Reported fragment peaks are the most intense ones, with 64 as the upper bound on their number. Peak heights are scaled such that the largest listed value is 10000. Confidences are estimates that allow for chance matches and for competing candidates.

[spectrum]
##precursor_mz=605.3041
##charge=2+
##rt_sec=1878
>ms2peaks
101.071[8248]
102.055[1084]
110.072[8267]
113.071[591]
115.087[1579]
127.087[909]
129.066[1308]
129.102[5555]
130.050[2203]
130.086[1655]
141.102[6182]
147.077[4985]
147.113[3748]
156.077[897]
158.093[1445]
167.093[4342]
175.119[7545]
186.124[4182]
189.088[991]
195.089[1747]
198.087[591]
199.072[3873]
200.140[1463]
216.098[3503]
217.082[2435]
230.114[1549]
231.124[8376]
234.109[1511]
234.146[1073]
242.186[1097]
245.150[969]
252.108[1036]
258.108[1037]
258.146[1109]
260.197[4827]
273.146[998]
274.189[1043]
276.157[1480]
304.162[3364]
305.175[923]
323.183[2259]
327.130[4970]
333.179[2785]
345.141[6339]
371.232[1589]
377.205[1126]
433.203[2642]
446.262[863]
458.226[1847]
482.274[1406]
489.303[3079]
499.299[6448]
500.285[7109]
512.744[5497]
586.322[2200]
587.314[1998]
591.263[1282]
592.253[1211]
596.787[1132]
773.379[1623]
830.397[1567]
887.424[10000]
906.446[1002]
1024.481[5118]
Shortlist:
  (+57.02)-KHGGPKDEER (80%)
  K(+57.02)HGGPKDEER (10%)
The peaks do not settle the modification site.
Measured neutral mass: 1208.594 Da
Annotated peaks, taking the likeliest candidate:
y1: 175.119
y2: 304.162
y3: 433.203
y6: 773.379
y7: 830.397
y8: 887.424
y9: 1024.481
y9++: 512.744
b1: 186.124
b2: 323.183
b8: 906.446
y1-NH3: 158.093
b2-H2O: 305.175
parent-NH3++: 596.787
HGG internal: 252.108
imm E: 102.055
imm H: 110.072

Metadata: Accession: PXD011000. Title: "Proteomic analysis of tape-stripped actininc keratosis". The material is from Homo sapiens. Tape-stripped stratum corneum; RapiGest extraction with sonication and heating, TCEP reduction, iodoacetamide alkylation, trypsin digestion, Oasis HLB desalting; label-free LC-MS/MS on Q Exactive. The sample: material: skin stratum corneum (tape strip); clinical group: actinic keratosis lesion. The digesting enzyme was trypsin. These are HCD spectra acquired on Q Exactive.